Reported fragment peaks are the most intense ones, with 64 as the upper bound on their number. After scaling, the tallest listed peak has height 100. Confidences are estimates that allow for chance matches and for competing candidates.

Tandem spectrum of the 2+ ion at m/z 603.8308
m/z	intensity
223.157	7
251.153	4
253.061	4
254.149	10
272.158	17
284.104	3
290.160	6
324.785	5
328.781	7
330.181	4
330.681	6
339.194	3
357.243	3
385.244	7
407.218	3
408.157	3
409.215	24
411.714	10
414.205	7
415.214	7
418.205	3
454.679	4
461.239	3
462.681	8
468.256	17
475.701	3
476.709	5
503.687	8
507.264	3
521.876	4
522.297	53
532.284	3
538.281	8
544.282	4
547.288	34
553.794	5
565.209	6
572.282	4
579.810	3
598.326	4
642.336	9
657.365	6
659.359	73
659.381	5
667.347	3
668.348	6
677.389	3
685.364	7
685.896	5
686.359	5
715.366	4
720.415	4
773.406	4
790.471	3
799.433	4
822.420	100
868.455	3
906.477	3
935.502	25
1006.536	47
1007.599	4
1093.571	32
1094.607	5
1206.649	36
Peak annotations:
| m/z | ion |
|---|---|
| 409.215 | y3 |
| 522.297 | y4 |
| 659.359 | y5 |
| 330.181 | y5^2 |
| 822.420 | y6 |
| 411.714 | y6^2 |
| 935.502 | y7 |
| 468.256 | y7^2 |
| 1006.536 | y8 |
| 1093.571 | y9 |
| 547.288 | y9^2 |
| 272.158 | b3 |
| 385.244 | b4 |
| 685.364 | b6 |
| 642.336 | y5-17 |
| 538.281 | y9-18^2 |
| 254.149 | b3-18 |
| 667.347 | b6-18 |
| 657.365 | a6 |
| 1206.649 | prec |
Proposed peptide: ISALYHLSFR - 0.99
Mods: none
Elemental formula: C57H87N15O14
Theoretical neutral mass: 1205.6557 Da
Precursor error: -7.2 ppm
Share of listed intensity explained: 73%
Cleavages seen: 7 of 9
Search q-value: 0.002
Protein: 1-aminocyclopropane-1-carboxylate synthase homolog (inactive) like (ACCSL, A0AAA9T1J8)
Organism: Bos taurus
Peptide ends: one end was not made by the enzyme

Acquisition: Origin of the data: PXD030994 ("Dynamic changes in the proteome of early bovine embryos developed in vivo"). Derived from Bos taurus. The study follows proteome changes across preimplantation development of bovine embryos produced in vivo in superovulated, inseminated donor cows. Pools of embryos at successive stages (8-12 cell, morula, compact morula, blastocyst in these runs) were compared by label-free spectral counting, with pairwise comparisons between consecutive stages. Sample details: strain: Holstein (donor dams); material: pooled embryos; setting: developed in vivo; time: 8-12 cell stage. enzyme=trypsin. Mass spectrometer used: timsTOF Pro.